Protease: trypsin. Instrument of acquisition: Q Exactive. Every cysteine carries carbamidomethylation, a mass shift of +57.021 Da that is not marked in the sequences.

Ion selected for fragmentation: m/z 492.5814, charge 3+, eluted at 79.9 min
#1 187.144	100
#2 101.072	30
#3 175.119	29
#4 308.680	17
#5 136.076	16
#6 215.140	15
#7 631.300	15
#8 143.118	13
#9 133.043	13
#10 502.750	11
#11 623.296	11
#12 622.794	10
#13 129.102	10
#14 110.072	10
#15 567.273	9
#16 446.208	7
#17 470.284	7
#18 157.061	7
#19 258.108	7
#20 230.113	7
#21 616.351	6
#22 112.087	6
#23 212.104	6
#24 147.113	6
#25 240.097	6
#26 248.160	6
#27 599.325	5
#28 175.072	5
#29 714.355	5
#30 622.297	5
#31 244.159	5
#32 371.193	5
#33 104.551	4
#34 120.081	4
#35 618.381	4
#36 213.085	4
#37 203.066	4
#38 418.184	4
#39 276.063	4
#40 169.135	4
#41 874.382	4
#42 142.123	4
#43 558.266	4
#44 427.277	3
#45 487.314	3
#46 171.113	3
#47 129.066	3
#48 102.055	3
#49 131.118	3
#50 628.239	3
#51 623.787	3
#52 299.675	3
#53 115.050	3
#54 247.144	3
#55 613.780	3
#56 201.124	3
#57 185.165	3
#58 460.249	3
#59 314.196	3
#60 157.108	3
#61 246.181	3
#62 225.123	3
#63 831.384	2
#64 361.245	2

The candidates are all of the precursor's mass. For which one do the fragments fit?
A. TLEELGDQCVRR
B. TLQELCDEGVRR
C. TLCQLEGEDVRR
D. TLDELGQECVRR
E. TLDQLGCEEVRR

Option B: TLQELCDEGVRR. Totals of matched b and y ions: 3 for A, 10 for B, 3 for C, 3 for D and 3 for E.

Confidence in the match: 99%
Peak annotations:
- 101.072: imm. Q
- 102.055: imm. E
- 112.087: imm. R-NH3
- 133.043: imm. C(cam)
- 157.108: y1-H2O
- 175.119: y1
- 187.144: a2
- 215.140: b2
- 230.113: internal QE-CO
- 240.097: internal QE-H2O
- 244.159: y4^2
- 258.108: internal QE
- 276.063: internal CD
- 299.675: y5-H2O^2
- 308.680: y5^2
- 314.196: y2-NH3
- 371.193: internal LQE
- 446.208: y7^2
- 470.284: y4-NH3
- 487.314: y4
- 502.750: y8^2
- 558.266: y9-H2O^2
- 567.273: y9^2
- 599.325: y5-NH3
- 616.351: y5
- 622.297: y10-H2O^2
- 622.794: y10-NH3^2
- 623.296: y10-NH3^2+i
- 631.300: y10^2
- 714.355: y6-NH3
- 874.382: y7-NH3